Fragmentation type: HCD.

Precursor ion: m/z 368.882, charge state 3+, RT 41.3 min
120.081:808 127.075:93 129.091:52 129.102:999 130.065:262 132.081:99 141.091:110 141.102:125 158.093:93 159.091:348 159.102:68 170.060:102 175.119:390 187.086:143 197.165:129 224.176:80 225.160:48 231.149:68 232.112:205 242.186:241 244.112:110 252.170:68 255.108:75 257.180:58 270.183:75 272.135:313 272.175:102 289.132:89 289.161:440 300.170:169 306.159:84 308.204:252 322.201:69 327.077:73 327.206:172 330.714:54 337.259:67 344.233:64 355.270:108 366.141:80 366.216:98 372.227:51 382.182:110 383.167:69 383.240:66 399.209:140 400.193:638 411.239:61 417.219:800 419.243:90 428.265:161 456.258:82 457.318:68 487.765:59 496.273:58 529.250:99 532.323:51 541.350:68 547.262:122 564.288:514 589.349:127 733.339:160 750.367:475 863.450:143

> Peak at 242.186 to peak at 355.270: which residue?
Subtraction gives 113.084, which matches the residue mass of leucine or isoleucine (L/I) (113.084).

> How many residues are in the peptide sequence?
8 residues in total.

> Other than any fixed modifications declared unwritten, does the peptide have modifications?
None.

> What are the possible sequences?
IKIWFQNR
Probability: 99%

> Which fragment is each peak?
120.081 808 immonium F
127.075 93 ?
129.091 52 ?
129.102 999 ?
130.065 262 ?
132.081 99 ?
141.091 110 ?
141.102 125 ?
158.093 93 y(1)-NH3
159.091 348 immonium W
159.102 68 ?
170.060 102 ?
175.119 390 y(1)
187.086 143 ?
197.165 129 ?
224.176 80 b(2)-H2O
225.160 48 b(2)-NH3
231.149 68 ?
232.112 205 ?
242.186 241 b(2)
244.112 110 ?
252.170 68 ?
255.108 75 ?
257.180 58 ?
270.183 75 ?
272.135 313 y(2)-NH3
272.175 102 IW-CO internal
289.132 89 ?
289.161 440 y(2)
300.170 169 IW internal
306.159 84 ?
308.204 252 ?
322.201 69 ?
327.077 73 ?
327.206 172 ?
330.714 54 ?
337.259 67 b(3)-H2O
344.233 64 ?
355.270 108 b(3)
366.141 80 ?
366.216 98 ?
372.227 51 ?
382.182 110 ?
383.167 69 ?
383.240 66 ?
399.209 140 y(3)-H2O
400.193 638 y(3)-NH3
411.239 61 ?
417.219 800 y(3)
419.243 90 ?
428.265 161 KIW internal
456.258 82 ?
457.318 68 ?
487.765 59 y(7)-NH3 2+
496.273 58 y(7) 2+
529.250 99 ?
532.323 51 ?
541.350 68 b(4)
547.262 122 y(4)-NH3
564.288 514 y(4)
589.349 127 ?
733.339 160 y(5)-NH3
750.367 475 y(5)
863.450 143 y(6)

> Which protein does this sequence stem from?
Homeobox protein Hox-B3 (HOXB3, P14651), residues 232 to 239 (shared; other genes: 14).

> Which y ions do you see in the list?
y1, y2, y3, y4, y5, y6 and y7.

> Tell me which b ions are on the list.
b2, b3 and b4.

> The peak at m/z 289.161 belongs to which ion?
The signal at m/z 289.161 corresponds to y(2), namely the last 2 residues (NR), charge 1+.